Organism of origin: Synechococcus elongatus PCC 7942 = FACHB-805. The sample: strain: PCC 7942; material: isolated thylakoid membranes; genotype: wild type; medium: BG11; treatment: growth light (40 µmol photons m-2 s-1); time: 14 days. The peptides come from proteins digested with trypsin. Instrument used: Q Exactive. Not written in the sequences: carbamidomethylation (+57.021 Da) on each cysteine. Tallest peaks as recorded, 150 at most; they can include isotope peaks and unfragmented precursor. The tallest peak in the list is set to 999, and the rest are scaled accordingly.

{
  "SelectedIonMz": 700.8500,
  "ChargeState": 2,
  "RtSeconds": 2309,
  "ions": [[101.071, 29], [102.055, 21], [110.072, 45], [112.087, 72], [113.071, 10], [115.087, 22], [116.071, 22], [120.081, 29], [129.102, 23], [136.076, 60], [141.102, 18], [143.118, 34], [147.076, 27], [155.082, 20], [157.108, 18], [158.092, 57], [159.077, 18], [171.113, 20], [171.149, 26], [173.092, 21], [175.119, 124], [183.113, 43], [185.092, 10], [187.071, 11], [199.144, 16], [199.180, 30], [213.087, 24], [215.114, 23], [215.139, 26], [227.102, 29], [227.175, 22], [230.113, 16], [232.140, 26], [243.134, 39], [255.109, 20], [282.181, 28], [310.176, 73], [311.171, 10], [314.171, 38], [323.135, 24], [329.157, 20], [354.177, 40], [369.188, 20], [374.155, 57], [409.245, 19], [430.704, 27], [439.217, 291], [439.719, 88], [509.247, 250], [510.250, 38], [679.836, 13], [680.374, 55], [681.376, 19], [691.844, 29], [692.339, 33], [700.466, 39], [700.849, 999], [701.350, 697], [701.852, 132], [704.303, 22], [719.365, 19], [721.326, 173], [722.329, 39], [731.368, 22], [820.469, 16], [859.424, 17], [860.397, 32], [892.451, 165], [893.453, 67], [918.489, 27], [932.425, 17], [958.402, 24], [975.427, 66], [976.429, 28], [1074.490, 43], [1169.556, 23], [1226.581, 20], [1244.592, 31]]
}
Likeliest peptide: (-17.03)-QVVVDRPDYNGR (prob. 99%)
PTMs: cyclisation to pyroglutamate on the N-terminus | Formula: C60H93N19O20 | Theoretical neutral mass: 1399.6844 Da | Explained intensity: 83% | Backbone bonds with an ion: 7 of 11 | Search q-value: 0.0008 | Species: Synechococcus elongatus | Observed mass: 1399.685 Da | Order not shown by the fragments: Q1-V3, P7-D8, Y9-N10
Assigned peaks: 700.849 is parent++ | 701.350 is parent++ 13C | 439.217 is y7++ | 509.247 is y4 | 721.326 is y6 | 892.451 is b8 | 701.852 is parent++ 13C2 | 175.119 is y1 | 439.719 is y7++ 13C | 310.176 is b3 | 112.087 is R-NH3 immonium | 893.453 is b8 13C | 975.427 is y8-NH3 | 136.076 is Y immonium | 158.092 is y1-NH3 | 680.374 is b6 | 1074.490 is y9-NH3 | 183.113 is a2 | 722.329 is y6 13C | 510.250 is y4 13C | 314.171 is VVD internal | 692.339 is parent-NH3++ | 860.397 is y7-NH3 | 101.071 is Q immonium | 691.844 is parent-H2O++ | 976.429 is y8-NH3 13C | 282.181 is a3 | 430.704 is y7-NH3++ | 232.140 is y2 | 171.149 is VV-CO internal | 213.087 is PD internal | 215.114 is y2-NH3 | 1169.556 is b10 | 704.303 is y6-NH3 | 1226.581 is b11 | 369.188 is DRP internal | 329.157 is y3-NH3 | 409.245 is b4 | 681.376 is b6 13C | 157.108 is y1-H2O | 859.424 is y7-H2O | 199.144 is VV internal | 185.092 is PD-CO internal